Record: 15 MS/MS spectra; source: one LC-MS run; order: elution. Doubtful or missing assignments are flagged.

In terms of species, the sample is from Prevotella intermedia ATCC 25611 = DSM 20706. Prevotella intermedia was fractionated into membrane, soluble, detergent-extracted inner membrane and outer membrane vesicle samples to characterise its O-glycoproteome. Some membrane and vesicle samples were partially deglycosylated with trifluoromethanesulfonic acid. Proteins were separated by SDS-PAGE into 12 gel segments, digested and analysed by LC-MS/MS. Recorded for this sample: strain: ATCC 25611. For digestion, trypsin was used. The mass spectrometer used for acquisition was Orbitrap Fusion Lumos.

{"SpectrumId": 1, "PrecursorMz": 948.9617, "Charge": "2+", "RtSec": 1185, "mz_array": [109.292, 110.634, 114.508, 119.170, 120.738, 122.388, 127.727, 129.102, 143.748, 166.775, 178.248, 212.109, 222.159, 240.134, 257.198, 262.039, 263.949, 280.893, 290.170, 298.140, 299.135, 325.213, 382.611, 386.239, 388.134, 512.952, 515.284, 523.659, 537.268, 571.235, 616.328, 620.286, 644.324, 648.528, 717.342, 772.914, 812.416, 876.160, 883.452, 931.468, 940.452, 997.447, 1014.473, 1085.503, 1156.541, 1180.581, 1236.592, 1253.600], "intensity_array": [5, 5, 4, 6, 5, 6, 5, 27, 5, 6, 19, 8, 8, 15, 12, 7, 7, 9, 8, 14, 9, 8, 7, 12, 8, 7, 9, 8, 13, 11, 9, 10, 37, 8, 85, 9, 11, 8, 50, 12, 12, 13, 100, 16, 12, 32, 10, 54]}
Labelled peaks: y1-18 129.102; int(PAA) 240.134; b2 257.198; y2 290.170; int(EPA) 298.140; int(PSN) 299.135; b3 386.239; int(EEE) 388.134; b4 515.284; int(PAAPAE) 537.268; int(PSNEE(+14.02)) 571.235; a5 616.328; y5 620.286; b5 644.324; y6 717.342; b7 812.416; b8 883.452; precursor-17^2 940.452; y9-17 997.447; y9 1014.473; y10 1085.503; y11 1156.541; b11 1180.581; y12 1253.600
Peptide: KKEEEPAAPAEPSNEE(+14.02)K - 85%
Matched intensity: 76% | Organism: Prevotella intermedia

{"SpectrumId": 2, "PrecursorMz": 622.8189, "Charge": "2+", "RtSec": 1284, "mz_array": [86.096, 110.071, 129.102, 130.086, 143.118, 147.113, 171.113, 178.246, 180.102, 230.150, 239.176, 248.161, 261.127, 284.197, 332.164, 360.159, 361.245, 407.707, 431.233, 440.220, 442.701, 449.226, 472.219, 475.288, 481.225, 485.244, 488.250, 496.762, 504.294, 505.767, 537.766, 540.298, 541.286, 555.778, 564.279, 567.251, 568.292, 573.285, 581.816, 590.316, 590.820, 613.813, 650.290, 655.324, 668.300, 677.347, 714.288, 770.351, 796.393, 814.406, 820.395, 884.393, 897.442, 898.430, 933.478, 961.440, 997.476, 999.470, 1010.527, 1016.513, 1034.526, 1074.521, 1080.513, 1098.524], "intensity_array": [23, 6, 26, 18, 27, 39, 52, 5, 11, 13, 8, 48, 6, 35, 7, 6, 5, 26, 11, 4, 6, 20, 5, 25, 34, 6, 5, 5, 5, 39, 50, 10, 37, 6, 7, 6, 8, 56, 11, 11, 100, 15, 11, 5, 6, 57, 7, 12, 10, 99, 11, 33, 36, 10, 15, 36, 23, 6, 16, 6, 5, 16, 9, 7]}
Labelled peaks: none
Peptide: unidentified

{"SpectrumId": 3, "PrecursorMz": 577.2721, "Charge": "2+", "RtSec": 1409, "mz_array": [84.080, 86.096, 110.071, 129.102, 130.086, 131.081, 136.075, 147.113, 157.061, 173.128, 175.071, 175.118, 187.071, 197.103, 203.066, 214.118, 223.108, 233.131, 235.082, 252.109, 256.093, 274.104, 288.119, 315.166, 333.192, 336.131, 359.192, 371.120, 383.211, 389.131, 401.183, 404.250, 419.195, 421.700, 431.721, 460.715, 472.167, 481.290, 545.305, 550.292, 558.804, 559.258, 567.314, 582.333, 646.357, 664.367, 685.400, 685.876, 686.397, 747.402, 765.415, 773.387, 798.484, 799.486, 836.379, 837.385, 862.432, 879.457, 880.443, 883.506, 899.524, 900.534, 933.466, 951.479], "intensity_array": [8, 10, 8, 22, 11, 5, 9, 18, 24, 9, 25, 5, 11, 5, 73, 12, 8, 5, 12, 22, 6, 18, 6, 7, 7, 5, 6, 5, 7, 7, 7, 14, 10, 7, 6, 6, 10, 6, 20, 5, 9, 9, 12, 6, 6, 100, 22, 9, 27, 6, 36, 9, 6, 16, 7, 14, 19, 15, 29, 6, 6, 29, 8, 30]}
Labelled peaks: imm. K-17 84.080; y1-18 129.102; y1-17 130.086; imm. Y 136.075; y1 147.113; a2 175.071; int(DA) 187.071; b2 203.066; b3-18 256.093; b3 274.104; int(AN(+0.98)T) 288.119; b4-18 371.120; y7^2 383.211; b4 389.131; y4 404.250; int(TPYG) 419.195; y8-18^2 431.721; b5-18 472.167; y5-17 550.292; y5 567.314; y6-18 646.357; y6 664.367; y7-18 747.402; y7 765.415; y8-18 862.432; y8 880.443; y9-18 933.466; y9 951.479
Peptide: SDAN(+0.98)TPYGTVK - 99%
Matched intensity: 57%

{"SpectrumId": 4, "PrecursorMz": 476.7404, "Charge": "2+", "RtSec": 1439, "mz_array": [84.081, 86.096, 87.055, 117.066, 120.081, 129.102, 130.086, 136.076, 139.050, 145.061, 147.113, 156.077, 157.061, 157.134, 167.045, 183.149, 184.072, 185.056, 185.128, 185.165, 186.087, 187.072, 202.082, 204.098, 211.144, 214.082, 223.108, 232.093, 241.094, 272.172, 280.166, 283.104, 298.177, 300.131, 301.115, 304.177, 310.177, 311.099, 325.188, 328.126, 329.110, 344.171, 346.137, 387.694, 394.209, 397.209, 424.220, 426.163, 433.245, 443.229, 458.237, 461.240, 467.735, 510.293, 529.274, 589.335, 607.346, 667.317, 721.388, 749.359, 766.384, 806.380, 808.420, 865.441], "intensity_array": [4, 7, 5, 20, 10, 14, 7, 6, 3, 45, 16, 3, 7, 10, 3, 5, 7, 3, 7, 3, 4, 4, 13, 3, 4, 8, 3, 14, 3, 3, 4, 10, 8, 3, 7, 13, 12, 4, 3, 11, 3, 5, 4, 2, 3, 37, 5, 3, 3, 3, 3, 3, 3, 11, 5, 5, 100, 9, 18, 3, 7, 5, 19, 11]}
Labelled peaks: imm. K-17 84.081; imm. L/I 86.096; imm. N 87.055; a2 117.066; y1-18 129.102; y1-17 130.086; imm. Y 136.076; b2 145.061; y1 147.113; int(PL-28) 183.149; int(SN-18) 184.072; int(SN) 202.082; a3 204.098; int(PL) 211.144; b3-18 214.082; b3 232.093; int(PLS-18) 280.166; int(PLS) 298.177; y5^2 304.177; y2 310.177; int(NPL) 325.188; b4-18 328.126; b4-17 329.110; b4 346.137; y3 397.209; y8-18^2 424.220; b5-17 426.163; int(PLSY) 461.240; precursor-18^2 467.735; y4 510.293; y5-18 589.335; y5 607.346; y6 721.388; y7 808.420; y8 865.441
Peptide: SGSNPLSYK - 99%
Matched intensity: 77%

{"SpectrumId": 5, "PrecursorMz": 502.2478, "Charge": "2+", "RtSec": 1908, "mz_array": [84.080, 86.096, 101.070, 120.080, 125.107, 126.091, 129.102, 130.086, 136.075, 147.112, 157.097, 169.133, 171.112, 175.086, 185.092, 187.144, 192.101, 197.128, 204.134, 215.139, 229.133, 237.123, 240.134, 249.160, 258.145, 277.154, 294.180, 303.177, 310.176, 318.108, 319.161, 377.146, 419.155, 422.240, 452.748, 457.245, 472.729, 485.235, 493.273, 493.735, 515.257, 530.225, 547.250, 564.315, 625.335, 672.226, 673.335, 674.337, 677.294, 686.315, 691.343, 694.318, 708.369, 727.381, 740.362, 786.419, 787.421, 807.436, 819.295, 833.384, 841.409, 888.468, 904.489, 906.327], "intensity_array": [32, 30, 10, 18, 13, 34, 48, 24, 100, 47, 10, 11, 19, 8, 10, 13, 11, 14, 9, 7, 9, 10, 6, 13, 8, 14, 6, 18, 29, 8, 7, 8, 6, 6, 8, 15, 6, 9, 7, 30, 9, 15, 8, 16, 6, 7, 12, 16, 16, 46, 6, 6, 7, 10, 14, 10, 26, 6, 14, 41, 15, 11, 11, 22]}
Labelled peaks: imm. K-17 84.080; imm. F 120.080; y1-18 129.102; y1-17 130.086; imm. Y 136.075; y1 147.112; b1 171.112; y2 310.176; int(FGGD) 377.146; y3 457.245; precursor-17^2 493.735; b5-17 530.225; b5 547.250; b6-17 677.294; y6 686.315; b6 694.318; y7 833.384
Peptide: (+42.01)-KFGGDFYK - 90%
Matched intensity: 48%

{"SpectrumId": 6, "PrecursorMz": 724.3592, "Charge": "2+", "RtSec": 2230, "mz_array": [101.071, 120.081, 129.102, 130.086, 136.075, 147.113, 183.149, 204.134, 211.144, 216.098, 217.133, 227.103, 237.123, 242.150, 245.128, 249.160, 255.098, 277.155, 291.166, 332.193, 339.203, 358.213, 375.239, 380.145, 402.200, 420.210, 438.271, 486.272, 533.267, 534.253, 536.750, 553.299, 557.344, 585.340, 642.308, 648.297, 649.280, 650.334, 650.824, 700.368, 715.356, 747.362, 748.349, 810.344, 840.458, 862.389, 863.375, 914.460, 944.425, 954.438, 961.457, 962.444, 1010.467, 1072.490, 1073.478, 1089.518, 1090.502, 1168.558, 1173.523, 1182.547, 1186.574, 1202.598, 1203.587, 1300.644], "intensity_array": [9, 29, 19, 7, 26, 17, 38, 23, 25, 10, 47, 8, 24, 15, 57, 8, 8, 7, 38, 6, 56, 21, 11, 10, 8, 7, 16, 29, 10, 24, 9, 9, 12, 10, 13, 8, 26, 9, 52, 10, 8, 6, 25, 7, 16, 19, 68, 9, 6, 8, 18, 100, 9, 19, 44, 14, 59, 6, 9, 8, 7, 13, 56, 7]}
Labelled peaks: imm. Q 101.071; imm. F 120.081; y1-18 129.102; y1-17 130.086; y1 147.113; int(PL-28) 183.149; y2 204.134; int(PL) 211.144; a2 217.133; int(LQ) 242.150; b2 245.128; y3 291.166; int(PLQ) 339.203; b3 358.213; y4-18 402.200; y4 420.210; int(PLQV) 438.271; b4 486.272; y5 534.253; y10-18^2 536.750; int(PLQVD) 553.299; a5 557.344; b5 585.340; y12-17^2 642.308; y6 649.280; y12^2 650.824; b6 700.368; precursor-18^2 715.356; y7 748.349; y8 863.375; b8 914.460; y9-18 944.425; y9 962.444; y10-18 1072.490; y10-17 1073.478; y10 1090.502; y11 1203.587; y12 1300.644
Peptide: FPLQVDVDNQ(+0.98)SGK - 90%; alternatively FPLQVDVDN(+0.98)QSGK - 10%
Matched intensity: 78%

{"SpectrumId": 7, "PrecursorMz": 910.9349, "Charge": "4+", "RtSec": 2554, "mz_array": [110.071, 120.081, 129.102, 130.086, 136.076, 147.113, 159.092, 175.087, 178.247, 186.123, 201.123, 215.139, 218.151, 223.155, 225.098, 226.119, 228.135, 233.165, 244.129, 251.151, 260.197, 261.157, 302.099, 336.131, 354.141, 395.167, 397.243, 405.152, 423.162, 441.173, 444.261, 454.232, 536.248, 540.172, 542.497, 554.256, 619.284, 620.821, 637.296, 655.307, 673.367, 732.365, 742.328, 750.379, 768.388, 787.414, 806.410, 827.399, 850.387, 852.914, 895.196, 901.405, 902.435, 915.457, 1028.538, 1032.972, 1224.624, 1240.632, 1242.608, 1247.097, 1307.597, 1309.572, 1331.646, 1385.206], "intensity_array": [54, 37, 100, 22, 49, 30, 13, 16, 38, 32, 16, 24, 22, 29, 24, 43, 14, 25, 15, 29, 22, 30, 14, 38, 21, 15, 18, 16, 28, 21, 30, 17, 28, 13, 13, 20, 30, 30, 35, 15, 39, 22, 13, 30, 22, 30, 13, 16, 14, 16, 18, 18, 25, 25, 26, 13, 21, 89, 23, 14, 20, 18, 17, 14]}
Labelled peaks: imm. H 110.071; imm. F 120.081; y1-18 129.102; y1-17 130.086; imm. Y 136.076; y1 147.113; imm. W 159.092; int(GK) 186.123; int(SI) 201.123; int(IT) 215.139; int(SH) 225.098; int(PQ) 226.119; int(IF-28) 233.165; int(DK) 244.129; y2 260.197; int(IF) 261.157; int(GED) 302.099; b3-18 336.131; b3 354.141; b4-18 423.162; b4 441.173; y3-18 444.261; int(PQLD) 454.232; b5-18 536.248; b5 554.256; y10^2 620.821; b6-18 637.296; b6 655.307; y5 673.367; b7-18 750.379; b7 768.388; y6 787.414; y14^2 806.410; y7 902.435; b8 915.457; b9 1028.538; y10 1240.632
Peptide: ESHSITIFIGEDDKM(+15.99)FYGEGKPQLDNPNW(+15.99)LK - 40%

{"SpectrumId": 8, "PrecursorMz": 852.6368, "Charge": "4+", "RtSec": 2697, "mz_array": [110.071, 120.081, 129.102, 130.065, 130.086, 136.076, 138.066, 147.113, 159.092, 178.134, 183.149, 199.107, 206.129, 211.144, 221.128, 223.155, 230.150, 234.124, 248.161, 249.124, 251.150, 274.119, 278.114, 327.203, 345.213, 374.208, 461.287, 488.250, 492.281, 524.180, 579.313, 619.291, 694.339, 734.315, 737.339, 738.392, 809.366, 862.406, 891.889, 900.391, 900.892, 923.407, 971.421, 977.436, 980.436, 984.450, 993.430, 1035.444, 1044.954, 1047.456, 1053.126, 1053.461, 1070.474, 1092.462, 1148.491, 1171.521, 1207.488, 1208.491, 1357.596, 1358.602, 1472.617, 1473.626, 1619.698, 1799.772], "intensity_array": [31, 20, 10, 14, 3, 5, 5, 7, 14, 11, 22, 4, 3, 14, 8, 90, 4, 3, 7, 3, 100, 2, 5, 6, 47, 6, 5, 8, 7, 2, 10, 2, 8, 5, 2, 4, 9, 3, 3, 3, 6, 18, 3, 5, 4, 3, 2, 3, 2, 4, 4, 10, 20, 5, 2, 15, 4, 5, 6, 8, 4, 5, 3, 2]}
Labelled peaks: imm. H 110.071; imm. F 120.081; y1-18 129.102; y1-17 130.086; imm. Y 136.076; y1 147.113; imm. W 159.092; int(LP-28) 183.149; int(PT) 199.107; int(LP) 211.144; int(TF-28) 221.128; a2 223.155; y2-18 230.150; y2 248.161; int(TF) 249.124; b2 251.150; int(YN) 278.114; y3-18 327.203; y3 345.213; int(PIY) 374.208; b4 461.287; int(PIYN) 488.250; y4 492.281; b6 738.392; y26^3 1053.126; y26^3 iso1 1053.461
Peptide: HLPIYNM(+15.99)DKDNDKTTFDW(+15.99)TFNDDGFPTK - 30%

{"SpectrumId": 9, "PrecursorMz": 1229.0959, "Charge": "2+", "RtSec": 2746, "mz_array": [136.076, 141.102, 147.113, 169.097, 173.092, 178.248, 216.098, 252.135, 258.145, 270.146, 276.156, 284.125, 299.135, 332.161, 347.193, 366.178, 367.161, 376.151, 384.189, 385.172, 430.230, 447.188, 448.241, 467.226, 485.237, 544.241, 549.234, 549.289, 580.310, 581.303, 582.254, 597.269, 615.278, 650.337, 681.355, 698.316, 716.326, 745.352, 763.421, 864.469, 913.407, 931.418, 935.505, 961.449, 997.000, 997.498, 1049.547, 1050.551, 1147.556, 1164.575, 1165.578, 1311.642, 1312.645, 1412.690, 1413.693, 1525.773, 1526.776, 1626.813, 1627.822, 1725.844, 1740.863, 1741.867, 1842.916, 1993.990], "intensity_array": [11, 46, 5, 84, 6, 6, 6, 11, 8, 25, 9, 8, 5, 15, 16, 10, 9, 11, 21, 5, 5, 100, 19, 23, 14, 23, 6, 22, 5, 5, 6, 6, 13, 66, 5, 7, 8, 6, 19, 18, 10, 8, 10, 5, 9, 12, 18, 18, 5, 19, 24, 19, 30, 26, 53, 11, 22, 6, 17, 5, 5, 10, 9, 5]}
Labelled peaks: y1 147.113; int(PAT-18) 252.135; y2-18 258.145; int(PAT) 270.146; y2 276.156; int(DPA) 284.125; y3 347.193; int(PATN) 384.189; int(DPAT) 385.172; y4-18 430.230; y4 448.241; int(PATNT) 485.237; y5 549.289; y6 650.337; y7 763.421; y8 864.469; y9 935.505; y19-17^2 997.000; y19-17^2 iso1 997.498; y10 1049.547; y10 iso1 1050.551; y11-17 1147.556; y11 1164.575; y11 iso1 1165.578; y12 1311.642; y12 iso1 1312.645; y13 1412.690; y14 1525.773; y15 1626.813; y16 1740.863
Peptide: (+43.01)-AAFDPATNTLTFDNATITTTAEK - 30%

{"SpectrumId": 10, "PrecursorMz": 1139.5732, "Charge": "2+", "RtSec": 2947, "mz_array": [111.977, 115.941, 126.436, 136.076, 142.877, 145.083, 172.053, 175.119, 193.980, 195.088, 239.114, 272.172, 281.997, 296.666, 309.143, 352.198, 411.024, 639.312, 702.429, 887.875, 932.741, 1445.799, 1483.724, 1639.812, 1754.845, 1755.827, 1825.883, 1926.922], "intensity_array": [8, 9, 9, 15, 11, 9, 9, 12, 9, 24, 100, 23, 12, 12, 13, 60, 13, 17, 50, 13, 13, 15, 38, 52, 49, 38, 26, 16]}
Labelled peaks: imm. Y 136.076; y1 175.119; b2 239.114; y2 272.172; b3 352.198; b6 639.312; y6 702.429; y13 1483.724; y15 1639.812; y16 1754.845; y17 1825.883; y18 1926.922
Peptide: THLTAN(+0.98)GVEGSMVYDFLAVPR - 85%
Matched intensity: 68%

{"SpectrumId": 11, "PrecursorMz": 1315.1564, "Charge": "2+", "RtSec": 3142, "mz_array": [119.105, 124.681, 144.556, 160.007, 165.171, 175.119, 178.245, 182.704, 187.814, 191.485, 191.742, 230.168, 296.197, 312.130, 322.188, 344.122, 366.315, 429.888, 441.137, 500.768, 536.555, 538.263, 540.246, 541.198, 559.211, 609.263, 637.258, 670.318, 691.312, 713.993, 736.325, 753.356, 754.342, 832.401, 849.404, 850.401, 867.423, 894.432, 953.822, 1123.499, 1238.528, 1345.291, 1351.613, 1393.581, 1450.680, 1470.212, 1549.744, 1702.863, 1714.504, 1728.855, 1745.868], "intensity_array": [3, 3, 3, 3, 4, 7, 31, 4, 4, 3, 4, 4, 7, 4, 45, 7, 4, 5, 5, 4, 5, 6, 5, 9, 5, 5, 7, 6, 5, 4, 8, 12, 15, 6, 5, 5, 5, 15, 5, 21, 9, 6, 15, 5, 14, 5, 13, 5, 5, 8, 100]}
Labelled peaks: y1 175.119; int(PVV) 296.197; y2 322.188; int(NDN) 344.122; y4 538.263; b6 670.318; b7-18 753.356; b7-17 754.342; b8-17 867.423; y7 894.432; y9 1123.499; y10 1238.528; y11 1351.613; y12 1450.680; y13 1549.744; y15-17 1728.855; y15 1745.868
Peptide: VLNDNNTIPVVVLDNDE(+14.02)NVTDFR - 80%

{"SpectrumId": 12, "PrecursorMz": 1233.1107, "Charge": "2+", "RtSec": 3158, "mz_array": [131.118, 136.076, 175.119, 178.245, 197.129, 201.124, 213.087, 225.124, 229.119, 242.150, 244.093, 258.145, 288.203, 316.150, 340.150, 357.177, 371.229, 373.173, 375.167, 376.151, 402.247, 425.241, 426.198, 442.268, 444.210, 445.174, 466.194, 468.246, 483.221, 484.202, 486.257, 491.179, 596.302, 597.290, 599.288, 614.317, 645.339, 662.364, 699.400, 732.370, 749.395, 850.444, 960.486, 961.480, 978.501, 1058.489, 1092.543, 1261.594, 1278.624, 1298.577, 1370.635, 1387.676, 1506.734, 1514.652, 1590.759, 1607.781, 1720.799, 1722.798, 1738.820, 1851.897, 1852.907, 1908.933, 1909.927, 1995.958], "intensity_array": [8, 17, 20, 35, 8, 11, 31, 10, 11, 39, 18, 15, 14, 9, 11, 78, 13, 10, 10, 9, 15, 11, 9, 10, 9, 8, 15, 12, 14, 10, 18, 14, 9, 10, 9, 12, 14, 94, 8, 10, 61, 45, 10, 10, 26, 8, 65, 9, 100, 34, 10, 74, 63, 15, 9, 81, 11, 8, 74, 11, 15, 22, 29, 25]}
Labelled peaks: none
Peptide: no peptide assigned

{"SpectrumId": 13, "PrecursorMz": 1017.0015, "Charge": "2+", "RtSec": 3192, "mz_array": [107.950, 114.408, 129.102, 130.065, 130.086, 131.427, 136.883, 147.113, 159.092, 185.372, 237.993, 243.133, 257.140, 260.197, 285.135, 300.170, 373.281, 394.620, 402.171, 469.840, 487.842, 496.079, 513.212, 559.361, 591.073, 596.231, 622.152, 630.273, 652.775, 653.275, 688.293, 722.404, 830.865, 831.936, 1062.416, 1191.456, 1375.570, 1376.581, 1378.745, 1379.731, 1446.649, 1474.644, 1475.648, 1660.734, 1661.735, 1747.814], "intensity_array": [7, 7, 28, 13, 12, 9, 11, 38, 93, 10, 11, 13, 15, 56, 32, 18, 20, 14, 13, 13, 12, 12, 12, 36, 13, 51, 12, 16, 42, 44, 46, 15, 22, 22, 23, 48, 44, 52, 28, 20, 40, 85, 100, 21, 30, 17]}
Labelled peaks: y1-18 129.102; y1-17 130.086; y1 147.113; imm. W 159.092; int(EI) 243.133; y2 260.197; int(WL) 300.170; y3 373.281; y4 559.361; b10^2 596.231; b11^2 652.775; b11^2 iso1 653.275; b12^2 688.293; b14^2 830.865; b9 1062.416; b10 1191.456; b12 1375.570; b12 iso1 1376.581; a13 1446.649; b13 1474.644; b13 iso1 1475.648; b14 1660.734; b14 iso1 1661.735
Peptide: (+26.02)-YGNDDERADEIAVWLLK - 40%

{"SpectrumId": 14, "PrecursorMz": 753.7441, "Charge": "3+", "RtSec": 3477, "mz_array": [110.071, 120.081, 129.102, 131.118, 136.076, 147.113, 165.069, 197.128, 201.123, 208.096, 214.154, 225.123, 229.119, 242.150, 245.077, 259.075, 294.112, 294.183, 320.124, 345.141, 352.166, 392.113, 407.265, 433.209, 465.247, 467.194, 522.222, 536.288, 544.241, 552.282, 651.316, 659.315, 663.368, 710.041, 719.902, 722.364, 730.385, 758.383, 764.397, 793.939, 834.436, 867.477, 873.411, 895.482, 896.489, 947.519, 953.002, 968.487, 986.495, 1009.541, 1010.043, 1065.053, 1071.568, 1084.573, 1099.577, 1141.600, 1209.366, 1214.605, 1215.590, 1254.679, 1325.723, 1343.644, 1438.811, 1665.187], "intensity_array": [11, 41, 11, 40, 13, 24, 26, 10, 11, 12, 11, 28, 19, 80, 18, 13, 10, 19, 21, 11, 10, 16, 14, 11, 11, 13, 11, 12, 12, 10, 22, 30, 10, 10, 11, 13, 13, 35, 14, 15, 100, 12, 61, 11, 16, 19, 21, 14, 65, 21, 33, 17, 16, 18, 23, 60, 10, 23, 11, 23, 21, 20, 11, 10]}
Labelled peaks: imm. H 110.071; imm. F 120.081; y1-18 129.102; y1 147.113; int(ID-28) 201.123; a2 214.154; b2-17 225.123; int(ID) 229.119; b2 242.150; y2 294.183; int(DGF) 320.124; int(GFF) 352.166; y3 407.265; int(IDGF) 433.209; int(GFFL) 465.247; int(DGFF) 467.194; y12^2 663.368; y13^2 719.902; y7 834.436; y16^2 895.482; y8 947.519; y17^2 953.002; y18^2 1009.541; y18^2 iso1 1010.043; y19-17^2 1065.053; y9 1084.573; y10 1141.600; y11 1254.679; y12 1325.723; y13 1438.811
Peptide: IQIDGFFLAIGHLPNTDLFK - 99%
Matched intensity: 52% | Organism: Prevotella intermedia

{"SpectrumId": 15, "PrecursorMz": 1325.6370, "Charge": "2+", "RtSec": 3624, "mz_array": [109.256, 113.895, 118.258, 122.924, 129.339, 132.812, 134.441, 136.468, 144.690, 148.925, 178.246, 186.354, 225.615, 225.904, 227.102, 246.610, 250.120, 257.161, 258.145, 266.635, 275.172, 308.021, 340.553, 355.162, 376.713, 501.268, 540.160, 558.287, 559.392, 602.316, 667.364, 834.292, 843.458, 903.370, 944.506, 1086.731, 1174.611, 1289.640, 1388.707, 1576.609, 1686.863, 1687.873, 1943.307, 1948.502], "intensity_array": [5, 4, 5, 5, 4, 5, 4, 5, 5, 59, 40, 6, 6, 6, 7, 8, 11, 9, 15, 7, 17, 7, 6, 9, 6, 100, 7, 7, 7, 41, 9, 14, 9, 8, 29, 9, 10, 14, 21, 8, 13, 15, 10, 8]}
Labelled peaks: int(PE) 227.102; a2 250.120; y2-18 257.161; y2-17 258.145; y2 275.172; int(PEQ) 355.162; y4 501.268; y5 602.316; b7-17 834.292; y7 843.458; y8 944.506; y10 1174.611; y11 1289.640; y12 1388.707; y15 1686.863; y15 iso1 1687.873
Peptide: NYDNTNELGQIVDMVTQLTPEQK - 90%
Matched intensity: 56% | Organism: Prevotella intermedia